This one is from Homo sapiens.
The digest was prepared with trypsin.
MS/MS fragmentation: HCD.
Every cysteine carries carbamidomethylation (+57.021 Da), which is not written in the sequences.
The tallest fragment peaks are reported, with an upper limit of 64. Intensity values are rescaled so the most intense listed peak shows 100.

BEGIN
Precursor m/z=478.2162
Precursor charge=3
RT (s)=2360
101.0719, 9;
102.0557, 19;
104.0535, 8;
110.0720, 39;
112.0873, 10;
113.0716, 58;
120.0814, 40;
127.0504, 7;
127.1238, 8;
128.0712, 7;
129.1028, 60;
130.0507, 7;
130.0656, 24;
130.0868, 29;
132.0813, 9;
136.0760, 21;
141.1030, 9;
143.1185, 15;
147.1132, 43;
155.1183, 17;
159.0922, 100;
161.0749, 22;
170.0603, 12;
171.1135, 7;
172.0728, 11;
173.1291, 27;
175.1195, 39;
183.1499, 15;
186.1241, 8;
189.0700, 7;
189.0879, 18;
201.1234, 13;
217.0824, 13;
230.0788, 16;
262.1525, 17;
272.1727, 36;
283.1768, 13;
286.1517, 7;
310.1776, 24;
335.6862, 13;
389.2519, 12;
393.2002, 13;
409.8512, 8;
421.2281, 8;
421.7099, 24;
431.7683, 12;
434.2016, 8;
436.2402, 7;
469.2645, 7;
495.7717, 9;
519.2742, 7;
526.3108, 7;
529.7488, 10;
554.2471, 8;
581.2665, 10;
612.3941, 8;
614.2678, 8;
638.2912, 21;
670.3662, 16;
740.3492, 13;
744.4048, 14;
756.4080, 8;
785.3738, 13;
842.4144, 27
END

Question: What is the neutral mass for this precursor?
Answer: Mass (neutral) 1431.627 Da, computed as (m/z − 1.00728) × 3.

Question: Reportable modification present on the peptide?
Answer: Yes, report deamidation on N7.

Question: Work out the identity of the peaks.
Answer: y1 +R at 175.1195, y3 +TI at 389.2519, y4 +H at 526.3108, y6 +GS at 670.3662, y6++ at 335.6862, y7++ +N[Deamidated] at 393.2002, y8 +G at 842.4144, y8++ at 421.7099, y10++ +SE at 529.7488, b2 +GM at 189.0700, y3-H2O++ at 186.1241, a2 at 161.0749, int(GN[Deamidated]G) at 230.0788, E immonium at 102.0557, M immonium at 104.0535, H immonium at 110.0720, R-NH3 immonium at 112.0873, W immonium at 159.0922

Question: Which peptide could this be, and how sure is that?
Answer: GMWSEGN[Deamidated]GSHTIR
Est. probability: 99%

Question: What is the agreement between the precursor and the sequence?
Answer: With a calculated m/z of 478.2140, the error comes to +4.6 ppm.

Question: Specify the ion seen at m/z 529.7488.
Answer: The ion y10++ accounts for m/z 529.7488: the last 10 residues (SEGNGSHTIR), charge 2+.

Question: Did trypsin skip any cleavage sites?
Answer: No missed sites.